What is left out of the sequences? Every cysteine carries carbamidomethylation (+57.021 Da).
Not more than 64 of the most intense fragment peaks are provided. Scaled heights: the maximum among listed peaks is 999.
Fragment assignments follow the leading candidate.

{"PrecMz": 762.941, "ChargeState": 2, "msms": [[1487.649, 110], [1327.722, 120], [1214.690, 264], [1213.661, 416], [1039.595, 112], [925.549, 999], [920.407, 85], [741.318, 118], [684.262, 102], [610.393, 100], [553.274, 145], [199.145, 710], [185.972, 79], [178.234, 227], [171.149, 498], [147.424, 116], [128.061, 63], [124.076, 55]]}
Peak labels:
m/z 925.549: y8
m/z 1039.595: y9
m/z 1213.661: y11
m/z 199.145: b2
m/z 171.149: a2
m/z 553.274: internal PNQNV
First choice: VVISSNPNQNVILK - 90%
Mods: none | Formula: C67H117N19O21 | Explained intensity: 67% | Bond coverage: 4 of 13 | Protein match: Protein lin-54 homolog isoform X1 (LOC113507636, A0A7E5X0W9) | Stretches of unproven order: P7-K14

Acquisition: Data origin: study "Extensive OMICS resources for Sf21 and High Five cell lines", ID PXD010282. Organisms in this study: Spodoptera frugiperda and Trichoplusia ni. Sample details: strain: High Five; material: cells; extract: tryptic peptides, high pH reversed-phase prefractionated; method: MaxQuant Andromeda peak list, HCD FTMS. Proteolytic enzyme: trypsin. Multiply charged fragments may be listed at their singly charged m/z, since the data were charge-deconvoluted.